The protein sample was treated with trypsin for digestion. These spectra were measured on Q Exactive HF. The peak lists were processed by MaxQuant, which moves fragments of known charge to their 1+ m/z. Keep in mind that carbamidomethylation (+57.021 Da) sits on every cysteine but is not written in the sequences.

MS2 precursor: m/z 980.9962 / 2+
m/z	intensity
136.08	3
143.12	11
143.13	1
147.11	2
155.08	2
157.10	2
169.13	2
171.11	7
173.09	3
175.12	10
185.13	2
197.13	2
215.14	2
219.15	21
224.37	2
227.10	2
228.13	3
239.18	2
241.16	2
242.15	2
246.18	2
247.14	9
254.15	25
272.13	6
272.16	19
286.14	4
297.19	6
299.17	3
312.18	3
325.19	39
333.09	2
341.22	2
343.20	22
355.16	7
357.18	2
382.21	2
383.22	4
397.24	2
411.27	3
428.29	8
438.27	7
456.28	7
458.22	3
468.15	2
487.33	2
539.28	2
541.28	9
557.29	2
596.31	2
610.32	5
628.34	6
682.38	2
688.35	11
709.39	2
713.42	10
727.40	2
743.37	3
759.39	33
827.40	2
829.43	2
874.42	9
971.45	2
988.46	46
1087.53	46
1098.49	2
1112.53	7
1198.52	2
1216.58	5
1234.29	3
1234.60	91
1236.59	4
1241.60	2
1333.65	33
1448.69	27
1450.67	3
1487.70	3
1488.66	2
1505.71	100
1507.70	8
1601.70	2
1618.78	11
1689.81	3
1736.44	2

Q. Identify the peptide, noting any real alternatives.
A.
1. GLTALGDVFVNDAFGTAHR 99%

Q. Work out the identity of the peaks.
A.
y14	1505.71
y11	1234.60
y10	1087.53
y9	988.46
b4-H2O	325.19
y12	1333.65
y7	759.39
y13	1448.69
b3-H2O	254.15
b4	343.20
int(VF-CO)	219.15
b3	272.16
y6	688.35
a2	143.12
y15	1618.78
y1	175.12
y8	874.42
int(VF)	247.14
y5	541.28
a5	428.29
b2	171.11
b5-H2O	438.27
b5	456.28
b7	628.34
int(GDV)	272.13
y11-H2O	1216.58
b7-H2O	610.32
int(LGD)	286.14
y3	383.22
y2	312.18
int(TA)	173.09
y14-H2O	1487.70
b8	727.40
int(LT-H2O)	197.13
y9-NH3	971.45
int(ALG)	242.15
b8-H2O	709.39
int(LT)	215.14
int(TA-H2O)	155.08
int(AL)	185.13
int(ALGD)	357.18

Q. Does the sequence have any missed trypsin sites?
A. None present.

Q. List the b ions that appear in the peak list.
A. b2, b3, b4, b5, b7 and b8.

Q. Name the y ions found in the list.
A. y1, y2, y3, y5, y6, y7, y8, y9, y10, y11, y12, y13, y14 and y15.

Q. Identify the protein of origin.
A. Phosphoglycerate kinase (BJF96_g5178, A0AA44WH10), residues 153 to 171 (not unique: other genes encoding it, 1).